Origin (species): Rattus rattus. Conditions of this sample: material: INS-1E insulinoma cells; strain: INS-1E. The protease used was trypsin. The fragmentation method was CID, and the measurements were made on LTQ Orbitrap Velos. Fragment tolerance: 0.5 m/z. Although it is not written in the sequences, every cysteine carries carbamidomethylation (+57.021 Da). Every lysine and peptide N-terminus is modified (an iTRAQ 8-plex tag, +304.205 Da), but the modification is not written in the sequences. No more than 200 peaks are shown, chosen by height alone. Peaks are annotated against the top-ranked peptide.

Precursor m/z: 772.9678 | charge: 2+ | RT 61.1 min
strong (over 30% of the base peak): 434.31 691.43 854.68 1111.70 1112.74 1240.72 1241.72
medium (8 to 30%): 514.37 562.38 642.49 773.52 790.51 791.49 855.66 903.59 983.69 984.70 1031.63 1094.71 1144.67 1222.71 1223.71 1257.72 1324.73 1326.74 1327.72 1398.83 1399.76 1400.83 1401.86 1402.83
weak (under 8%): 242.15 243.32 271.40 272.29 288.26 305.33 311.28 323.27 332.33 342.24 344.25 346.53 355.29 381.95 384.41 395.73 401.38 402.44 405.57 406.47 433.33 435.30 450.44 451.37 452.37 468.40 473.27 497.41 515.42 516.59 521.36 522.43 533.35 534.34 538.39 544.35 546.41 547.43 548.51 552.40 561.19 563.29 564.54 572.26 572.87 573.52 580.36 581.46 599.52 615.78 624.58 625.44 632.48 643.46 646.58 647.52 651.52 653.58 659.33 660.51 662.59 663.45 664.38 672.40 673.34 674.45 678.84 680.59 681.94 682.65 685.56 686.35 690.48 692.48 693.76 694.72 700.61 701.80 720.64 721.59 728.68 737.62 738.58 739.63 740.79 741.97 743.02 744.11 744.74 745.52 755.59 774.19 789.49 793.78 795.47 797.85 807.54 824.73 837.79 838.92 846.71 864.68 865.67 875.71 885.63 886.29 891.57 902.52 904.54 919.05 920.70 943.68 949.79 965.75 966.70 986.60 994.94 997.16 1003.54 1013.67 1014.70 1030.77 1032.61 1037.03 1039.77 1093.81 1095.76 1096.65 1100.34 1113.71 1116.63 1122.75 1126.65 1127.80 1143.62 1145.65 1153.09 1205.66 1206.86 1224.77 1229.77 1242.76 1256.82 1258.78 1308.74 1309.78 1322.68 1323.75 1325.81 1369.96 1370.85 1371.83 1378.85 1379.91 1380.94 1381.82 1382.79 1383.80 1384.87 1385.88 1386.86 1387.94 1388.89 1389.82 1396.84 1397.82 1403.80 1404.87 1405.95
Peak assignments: 288.26 (y2 +IR) | 401.38 (y3 +L) | 514.37 (y4 +L) | 642.49 (y5 +Q) | 854.68 (y7 +VL) | 983.69 (y8 +E) | 1111.70 (y9 +Q) | 434.31 (b1 +E) | 562.38 (b2 +Q) | 691.43 (b3 +E) | 790.51 (b4 +V) | 903.59 (b5 +L) | 1031.63 (b6 +Q) | 1144.67 (b7 +L) | 1257.72 (b8 +L) | 1370.85 (b9 +I) | 384.41 (y3-NH3) | 965.75 (y8-H2O) | 1093.81 (y9-H2O) | 1094.71 (y9-NH3) | 673.34 (b3-H2O) | 1014.70 (b6-NH3) | 1240.72 (b8-NH3) | 534.34 (a2) | 663.45 (a3) | 402.44 (y3 M+1) | 435.30 (b1 M+1) | 515.42 (y4 M+1) | 563.29 (b2 M+1) | 643.46 (y5 M+1) | 692.48 (b3 M+1) | 791.49 (b4 M+1) | 855.66 (y7 M+1) | 904.54 (b5 M+1) | 984.70 (y8 M+1) | 1032.61 (b6 M+1) | 1095.76 (y9-NH3 M+1) | 1112.74 (y9 M+1) | 1145.65 (b7 M+1) | 1241.72 (b8-NH3 M+1) | 1258.78 (b8 M+1) | 1371.83 (b9 M+1)
Putative peptide: EQEVLQLLIR
How sure: confident
Molecular formula: C62[13C]7H121N18[15N]O20
Monoisotopic mass: 1543.9240 Da
Matched intensity: 63%
Cleavages seen: 9 of 9
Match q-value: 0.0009
Protein: Ankyrin repeat domain containing 50 (Ankrd50, F1LWB9)
Residues: 493-502
Order not fixed by the main ion series: none